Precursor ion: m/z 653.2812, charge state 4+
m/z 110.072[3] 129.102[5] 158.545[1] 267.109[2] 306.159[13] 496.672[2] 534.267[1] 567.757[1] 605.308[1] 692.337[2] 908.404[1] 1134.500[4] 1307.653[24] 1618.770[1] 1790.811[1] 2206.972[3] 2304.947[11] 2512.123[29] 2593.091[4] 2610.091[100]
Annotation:
110.072  immonium H
267.109  b2
306.159  y2
496.672  b8++
534.267  y4
567.757  y10++
605.308  y5
692.337  y6
908.404  y8
1134.500  y10
1618.770  y14
1790.811  y16
2206.972  b20-H3PO4
2304.947  b20
2610.091  p
Best hit: HES(ph)EEKGDVEQKPESESALDMR
Confidence: probable, 85%
Also possible: other [unlikely, 15%]
Monoisotopic mass: 2609.0953 Da | Precursor error: +0.2 ppm | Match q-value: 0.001 | From protein: Probable E3 ubiquitin-protein ligase HERC1 (HERC1, Q15751) | Residues: 2420-2441 | Species: Homo sapiens | Observed mass: 2609.096 Da | Stretches of unproven order: H1-E2, S3-K6, G7-D8, V9-K12, P13-E14, S15-E16, L19-D20, M21-R22

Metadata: The sample originates from Homo sapiens. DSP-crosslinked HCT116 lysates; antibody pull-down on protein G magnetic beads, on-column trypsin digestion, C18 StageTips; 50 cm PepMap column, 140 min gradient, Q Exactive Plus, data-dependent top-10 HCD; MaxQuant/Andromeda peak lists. Experimental condition: strain: HCT116; material: cells; treatment: DSP crosslinking; extract: immunoprecipitation, on-bead tryptic digest. Enzyme used for proteolysis: trypsin. Acquired on Q Exactive Plus. Note that fragments of known charge are reported as if singly charged.